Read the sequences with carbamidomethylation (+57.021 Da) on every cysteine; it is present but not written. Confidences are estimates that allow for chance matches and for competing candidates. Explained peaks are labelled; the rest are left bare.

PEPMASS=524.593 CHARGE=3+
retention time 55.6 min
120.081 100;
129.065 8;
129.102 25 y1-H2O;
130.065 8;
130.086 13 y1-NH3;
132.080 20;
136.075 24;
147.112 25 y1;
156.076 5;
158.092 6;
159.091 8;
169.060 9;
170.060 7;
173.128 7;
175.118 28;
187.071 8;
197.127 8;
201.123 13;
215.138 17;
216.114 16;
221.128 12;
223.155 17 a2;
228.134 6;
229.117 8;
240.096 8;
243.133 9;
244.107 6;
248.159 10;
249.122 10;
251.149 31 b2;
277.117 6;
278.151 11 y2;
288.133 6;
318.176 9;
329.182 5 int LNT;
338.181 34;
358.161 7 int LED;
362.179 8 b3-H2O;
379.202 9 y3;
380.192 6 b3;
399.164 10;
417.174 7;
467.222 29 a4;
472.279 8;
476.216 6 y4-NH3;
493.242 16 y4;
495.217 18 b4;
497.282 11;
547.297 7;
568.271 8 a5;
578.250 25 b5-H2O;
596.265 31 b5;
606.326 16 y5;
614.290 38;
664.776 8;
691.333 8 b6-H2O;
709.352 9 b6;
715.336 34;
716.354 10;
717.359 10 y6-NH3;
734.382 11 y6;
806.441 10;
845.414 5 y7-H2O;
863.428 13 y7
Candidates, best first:
1) HLEDTLEQLNTMK (0.99)
Calculated monoisotopic mass: 1570.7661 Da | Matched intensity: 39% | Bond coverage: 11 of 12 | Protein: Kinetochore protein NDC80 homolog (Ndc80, Q9D0F1) | Protein's organism: Mus musculus | Stretches of unproven order: H1-L2

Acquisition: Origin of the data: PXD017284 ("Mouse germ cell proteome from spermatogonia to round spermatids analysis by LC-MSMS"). In terms of species, the sample is from Mus musculus. Sample conditions: material: male germ cells; fraction: fraction 1. The protease here was trypsin. Precursors were fragmented using HCD; instrument: Q Exactive HF.